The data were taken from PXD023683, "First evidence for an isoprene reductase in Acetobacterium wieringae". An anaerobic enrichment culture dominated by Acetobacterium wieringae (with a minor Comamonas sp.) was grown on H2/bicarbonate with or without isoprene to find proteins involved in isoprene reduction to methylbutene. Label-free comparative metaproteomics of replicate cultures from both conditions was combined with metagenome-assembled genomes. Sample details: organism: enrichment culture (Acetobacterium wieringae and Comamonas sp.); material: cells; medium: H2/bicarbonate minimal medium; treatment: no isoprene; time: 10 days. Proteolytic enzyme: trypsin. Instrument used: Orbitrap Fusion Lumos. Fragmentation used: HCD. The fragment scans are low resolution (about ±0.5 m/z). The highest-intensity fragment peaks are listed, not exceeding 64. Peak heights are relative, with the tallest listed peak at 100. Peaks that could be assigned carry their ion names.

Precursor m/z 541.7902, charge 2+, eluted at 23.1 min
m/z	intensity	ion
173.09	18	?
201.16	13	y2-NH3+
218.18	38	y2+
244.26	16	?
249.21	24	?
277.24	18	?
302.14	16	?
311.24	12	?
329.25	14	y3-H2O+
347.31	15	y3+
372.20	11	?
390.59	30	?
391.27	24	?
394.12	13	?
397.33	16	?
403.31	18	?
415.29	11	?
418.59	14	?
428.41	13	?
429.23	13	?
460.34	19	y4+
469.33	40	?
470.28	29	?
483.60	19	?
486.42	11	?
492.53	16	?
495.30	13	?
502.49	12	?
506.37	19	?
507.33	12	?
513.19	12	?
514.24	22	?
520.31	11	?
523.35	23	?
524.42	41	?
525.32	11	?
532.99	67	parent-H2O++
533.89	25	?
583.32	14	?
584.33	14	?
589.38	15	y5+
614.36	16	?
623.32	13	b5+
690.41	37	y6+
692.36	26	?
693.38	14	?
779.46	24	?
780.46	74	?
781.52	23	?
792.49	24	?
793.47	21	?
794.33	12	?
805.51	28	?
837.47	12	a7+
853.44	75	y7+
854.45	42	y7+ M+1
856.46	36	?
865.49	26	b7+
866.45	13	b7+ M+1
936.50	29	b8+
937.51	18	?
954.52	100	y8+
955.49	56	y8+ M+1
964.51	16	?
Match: KTYTEIEAK - secure, 99%
Chemical formula: C48H79N11O17; Intensity explained: 38%; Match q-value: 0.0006; Measured neutral mass: 1081.566 Da; Residues the ladder does not order: none